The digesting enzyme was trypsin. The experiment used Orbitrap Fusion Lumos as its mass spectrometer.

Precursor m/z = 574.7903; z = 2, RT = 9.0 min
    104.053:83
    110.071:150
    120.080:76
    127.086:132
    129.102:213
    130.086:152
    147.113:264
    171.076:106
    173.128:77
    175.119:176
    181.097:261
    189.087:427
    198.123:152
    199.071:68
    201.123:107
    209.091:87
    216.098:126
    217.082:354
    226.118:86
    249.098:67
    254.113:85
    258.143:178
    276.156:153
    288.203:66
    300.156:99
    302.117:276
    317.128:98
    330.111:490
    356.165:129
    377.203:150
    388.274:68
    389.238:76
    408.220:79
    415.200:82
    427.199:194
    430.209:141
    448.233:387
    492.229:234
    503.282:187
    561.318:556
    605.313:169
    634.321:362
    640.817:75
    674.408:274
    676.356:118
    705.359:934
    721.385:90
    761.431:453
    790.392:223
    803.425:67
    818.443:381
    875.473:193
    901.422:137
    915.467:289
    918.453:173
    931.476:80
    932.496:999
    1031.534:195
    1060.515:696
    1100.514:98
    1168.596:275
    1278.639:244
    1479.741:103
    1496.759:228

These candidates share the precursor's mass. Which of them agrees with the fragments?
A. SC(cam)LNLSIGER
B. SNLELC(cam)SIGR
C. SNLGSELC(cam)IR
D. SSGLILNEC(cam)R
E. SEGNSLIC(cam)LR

E
The counts of b and y ions that match are 1 for A, 2 for B, 4 for C, 1 for D and 8 for E.

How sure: 0.99
Annotated peaks: 932.496 [y8], 561.318 [y4], 761.431 [y6], 189.087 [a2], 448.233 [y3], 217.082 [b2], 915.467 [y8-NH3], 875.473 [y7], 175.119 [y1], 199.071 [b2-H2O], 288.203 [y2]